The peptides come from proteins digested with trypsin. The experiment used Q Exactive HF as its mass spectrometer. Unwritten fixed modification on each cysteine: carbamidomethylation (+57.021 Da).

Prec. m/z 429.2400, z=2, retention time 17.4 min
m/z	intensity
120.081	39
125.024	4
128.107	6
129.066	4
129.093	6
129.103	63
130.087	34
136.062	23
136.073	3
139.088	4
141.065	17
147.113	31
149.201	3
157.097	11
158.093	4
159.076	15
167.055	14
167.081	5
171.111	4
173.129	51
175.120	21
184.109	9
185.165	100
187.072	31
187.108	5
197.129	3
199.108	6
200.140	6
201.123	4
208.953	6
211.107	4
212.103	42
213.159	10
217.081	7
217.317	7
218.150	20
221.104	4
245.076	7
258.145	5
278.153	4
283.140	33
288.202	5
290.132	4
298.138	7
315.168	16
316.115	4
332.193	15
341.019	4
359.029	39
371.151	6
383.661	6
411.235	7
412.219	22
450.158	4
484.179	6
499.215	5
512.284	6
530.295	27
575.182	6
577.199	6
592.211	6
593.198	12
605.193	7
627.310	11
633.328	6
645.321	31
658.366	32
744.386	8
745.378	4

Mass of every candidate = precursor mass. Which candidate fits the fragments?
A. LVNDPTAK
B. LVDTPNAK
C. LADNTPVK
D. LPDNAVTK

LVDTPNAK, choice B. In terms of matched b and y ions, the counts are 5 for A, 7 for B, 2 for C and 2 for D.

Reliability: very strong
Peaks accounted for: 129.103 y1-H2O, 130.087 y1-NH3, 147.113 y1, 185.165 a2, 200.140 y2-H2O, 201.123 y2-NH3, 213.159 b2, 218.150 y2, 283.140 PNA internal, 315.168 y3-NH3, 332.193 y3, 411.235 y4-H2O, 412.219 y4-NH3, 512.284 y5-H2O, 530.295 y5, 627.310 y6-H2O, 645.321 y6, 744.386 y7